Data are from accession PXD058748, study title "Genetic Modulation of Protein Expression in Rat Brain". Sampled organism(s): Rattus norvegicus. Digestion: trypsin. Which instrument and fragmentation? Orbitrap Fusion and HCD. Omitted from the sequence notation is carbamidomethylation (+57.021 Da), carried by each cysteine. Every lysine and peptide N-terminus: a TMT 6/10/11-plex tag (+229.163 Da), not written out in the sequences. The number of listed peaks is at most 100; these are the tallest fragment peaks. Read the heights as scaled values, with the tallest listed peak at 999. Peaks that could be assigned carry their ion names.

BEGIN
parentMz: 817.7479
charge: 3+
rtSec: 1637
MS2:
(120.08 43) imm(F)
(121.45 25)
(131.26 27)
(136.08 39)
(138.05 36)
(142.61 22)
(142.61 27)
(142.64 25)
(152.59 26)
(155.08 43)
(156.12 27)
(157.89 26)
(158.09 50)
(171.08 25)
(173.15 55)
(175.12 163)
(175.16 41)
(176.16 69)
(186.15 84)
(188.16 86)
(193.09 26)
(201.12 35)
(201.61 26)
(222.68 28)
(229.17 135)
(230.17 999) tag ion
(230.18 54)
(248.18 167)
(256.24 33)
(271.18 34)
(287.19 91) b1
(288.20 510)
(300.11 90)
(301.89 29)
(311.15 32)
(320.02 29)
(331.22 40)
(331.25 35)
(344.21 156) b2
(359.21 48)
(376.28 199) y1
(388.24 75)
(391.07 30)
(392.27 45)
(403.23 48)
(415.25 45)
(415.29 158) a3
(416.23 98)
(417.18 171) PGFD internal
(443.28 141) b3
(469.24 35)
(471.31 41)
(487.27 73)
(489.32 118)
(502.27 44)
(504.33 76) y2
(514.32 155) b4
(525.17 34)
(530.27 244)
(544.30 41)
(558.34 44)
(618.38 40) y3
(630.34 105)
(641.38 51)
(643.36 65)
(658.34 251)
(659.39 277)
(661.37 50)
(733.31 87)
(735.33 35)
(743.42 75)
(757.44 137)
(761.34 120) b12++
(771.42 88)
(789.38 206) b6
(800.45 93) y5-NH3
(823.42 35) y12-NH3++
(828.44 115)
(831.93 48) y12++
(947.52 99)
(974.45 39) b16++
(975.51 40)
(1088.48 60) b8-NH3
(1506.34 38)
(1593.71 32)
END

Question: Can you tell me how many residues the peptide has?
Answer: Residue count: 18.

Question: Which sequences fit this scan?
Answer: GGVACDCRPGFDLAQNQK (0.99)